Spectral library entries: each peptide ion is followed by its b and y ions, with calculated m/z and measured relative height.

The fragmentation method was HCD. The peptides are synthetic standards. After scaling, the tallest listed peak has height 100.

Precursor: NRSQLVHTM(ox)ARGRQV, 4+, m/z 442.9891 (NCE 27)
	698.394,16% b(6)
	642.354,3% y(11)^2
	599.326,43% b(5)
	585.812,22% y(10)^2
	577.790,1% b(10)^2
	552.302,1% y(14)^3
	542.272,1% b(9)^2
	536.277,100% y(9)^2
	508.604,1% b(13)^3
	500.268,2% y(13)^3
	486.242,42% b(4)
	468.754,5% b(8)^2
	467.748,29% y(8)^2
	459.267,2% y(4)
	437.563,1% b(11)^3
	428.572,1% y(11)^3
	418.230,66% b(7)^2
	417.224,4% y(7)^2
	390.877,6% y(10)^3
	358.183,14% b(3)
	357.854,26% y(9)^3
	349.701,1% b(6)^2
	300.167,7% b(5)^2
	271.151,2% b(2)
	243.625,7% b(4)^2
	118.086,1% y(1)

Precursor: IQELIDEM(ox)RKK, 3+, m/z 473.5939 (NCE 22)
	935.498,1% y(7)
	822.414,1% y(6)
	712.388,1% b(6)
	707.387,1% y(5)
	653.345,45% y(10)^2
	636.834,1% b(10)^2
	597.361,1% b(5)
	589.316,100% y(9)^2
	578.344,1% y(4)
	572.787,1% b(9)^2
	524.795,9% y(8)^2
	484.277,1% b(4)
	468.253,14% y(7)^2
	411.711,1% y(6)^2
	371.193,3% b(3)
	354.197,4% y(5)^2
	289.676,1% y(4)^2
	275.208,1% y(2)
	242.150,21% b(2)
	147.113,1% y(1)

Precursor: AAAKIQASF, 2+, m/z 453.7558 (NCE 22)
	835.467,5% y(8)
	764.430,28% y(7)
	741.425,38% b(8)
	693.393,6% y(6)
	654.393,35% b(7)
	583.356,13% b(6)
	565.298,3% y(5)
	418.237,4% y(8)^2
	371.216,14% b(8)^2
	327.700,6% b(7)^2
	324.155,6% y(3)
	253.118,26% y(2)
	166.086,100% y(1)
	143.081,16% b(2)

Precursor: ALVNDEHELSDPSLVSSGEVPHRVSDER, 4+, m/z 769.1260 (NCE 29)
	1520.723,2% b(14)
	1407.639,4% b(13)
	1223.554,19% b(11)
	1148.064,1% y(21)^2
	1108.527,4% b(10)
	1083.543,1% y(20)^2
	1027.001,2% y(19)^2
	1021.495,5% b(9)
	983.485,2% y(18)^2
	963.792,8% y(26)^3
	930.769,5% y(25)^3
	925.971,14% y(17)^2
	908.411,4% b(8)
	892.755,1% y(24)^3
	877.445,11% y(16)^2
	854.412,1% y(23)^3
	853.915,1% b(16)^2
	833.929,15% y(15)^2
	811.398,2% y(22)^3
	810.399,1% b(15)^2
	779.368,2% b(7)
	777.387,60% y(14)^2
	760.865,4% b(14)^2
	727.853,100% y(13)^2
	704.323,5% b(13)^2
	684.337,26% y(12)^2
	660.807,3% b(12)^2
	655.992,1% y(18)^3
	642.309,1% b(6)
	640.821,14% y(11)^2
	617.650,11% y(17)^3
	612.281,7% b(11)^2
	605.289,1% y(5)
	556.288,1% y(15)^3
	554.767,1% b(10)^2
	547.789,7% y(9)^2
	518.594,1% y(14)^3
	513.267,1% b(5)
	506.221,1% y(4)
	498.254,4% y(8)^2
	485.571,1% y(13)^3
	454.709,1% b(8)^2
	398.240,1% b(4)
	304.162,46% y(2)
	284.197,3% b(3)
	185.128,15% b(2)
	175.119,5% y(1)

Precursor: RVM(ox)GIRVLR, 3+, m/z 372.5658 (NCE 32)
	573.318,3% b(5)
	480.295,6% y(8)^2
	471.289,4% b(8)^2
	460.234,18% b(4)
	414.747,4% b(7)^2
	403.212,7% b(3)
	387.271,50% y(3)
	365.213,12% b(6)^2
	357.243,17% y(6)^2
	328.732,4% y(5)^2
	288.203,34% y(2)
	272.190,10% y(4)^2
	256.177,16% b(2)
	202.110,8% b(3)^2
	175.119,100% y(1)

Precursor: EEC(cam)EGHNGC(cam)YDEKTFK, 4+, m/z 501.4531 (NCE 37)
	1090.487,6% y(8)
	930.457,38% y(7)
	767.393,64% y(6)
	728.320,6% y(12)^2
	652.366,49% y(5)
	631.280,8% y(10)^2
	545.747,6% y(8)^2
	528.896,5% y(13)^3
	523.324,41% y(4)
	485.882,19% y(12)^3
	466.875,17% y(11)^3
	465.732,19% y(7)^2
	395.229,82% y(3)
	383.174,9% y(9)^3
	326.687,18% y(5)^2
	294.181,58% y(2)
	147.113,100% y(1)

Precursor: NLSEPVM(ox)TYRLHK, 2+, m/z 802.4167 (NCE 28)
	1376.699,29% y(11)
	1320.662,15% b(11)
	1289.667,13% y(10)
	1207.578,6% b(10)
	1160.625,100% y(9)
	1063.572,4% y(8)
	964.503,12% y(7)
	817.468,13% y(6)
	745.395,15% y(12)^2
	729.364,38% b(12)^2
	716.420,5% y(5)
	688.853,53% y(11)^2
	645.337,19% y(10)^2
	580.816,88% y(9)^2
	553.357,9% y(4)
	444.209,14% b(4)
	397.256,4% y(3)
	315.166,14% b(3)
	284.172,14% y(2)
	228.134,82% b(2)
	147.113,16% y(1)

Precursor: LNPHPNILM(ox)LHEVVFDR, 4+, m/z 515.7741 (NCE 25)
	1161.572,1% y(9)
	901.453,2% y(7)
	868.451,2% y(14)^2
	799.922,58% y(13)^2
	764.394,3% y(6)
	751.395,3% y(12)^2
	694.374,3% y(11)^2
	649.668,26% y(16)^3
	648.848,4% b(11)^2
	637.832,6% y(10)^2
	635.351,3% y(5)
	611.654,100% y(15)^3
	581.290,7% y(9)^2
	579.303,31% y(14)^3
	536.283,2% y(4)
	533.617,10% y(13)^3
	507.772,1% y(8)^2
	501.266,1% y(12)^3
	462.246,1% b(4)
	451.230,2% y(7)^2
	437.214,2% y(3)
	325.187,1% b(3)
	228.134,19% b(2)
	175.119,3% y(1)

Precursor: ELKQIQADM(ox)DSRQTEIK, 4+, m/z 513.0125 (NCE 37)
	1238.568,2% y(10)
	976.506,6% y(8)
	861.479,19% y(7)
	839.907,2% y(14)^2
	775.878,5% y(13)^2
	719.336,8% y(12)^2
	655.306,57% y(11)^2
	619.788,30% y(10)^2
	618.346,6% y(5)
	612.372,13% b(5)
	602.972,2% y(15)^3
	597.284,2% b(15)^3
	562.274,27% y(9)^2
	554.270,5% b(14)^3
	499.287,24% b(4)
	490.287,9% y(4)
	488.757,19% y(8)^2
	431.243,68% y(7)^2
	389.239,6% y(3)
	387.727,2% y(6)^2
	371.229,17% b(3)
	260.197,92% y(2)
	243.134,4% b(2)
	147.113,100% y(1)

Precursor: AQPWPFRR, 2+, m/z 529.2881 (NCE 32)
	883.457,6% b(7)
	858.473,35% y(6)
	761.421,4% y(5)
	575.341,28% y(4)
	493.770,6% y(7)^2
	483.235,2% b(4)
	429.740,100% y(6)^2
	381.214,5% y(5)^2
	297.156,3% b(3)
	288.174,5% y(4)^2
	200.103,30% b(2)
	175.119,38% y(1)

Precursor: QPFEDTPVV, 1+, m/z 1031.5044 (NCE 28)
	914.425,14% b(8)
	718.304,58% b(6)
	502.230,8% b(4)
	415.255,24% y(4)
	314.207,100% y(3)
	226.119,8% b(2)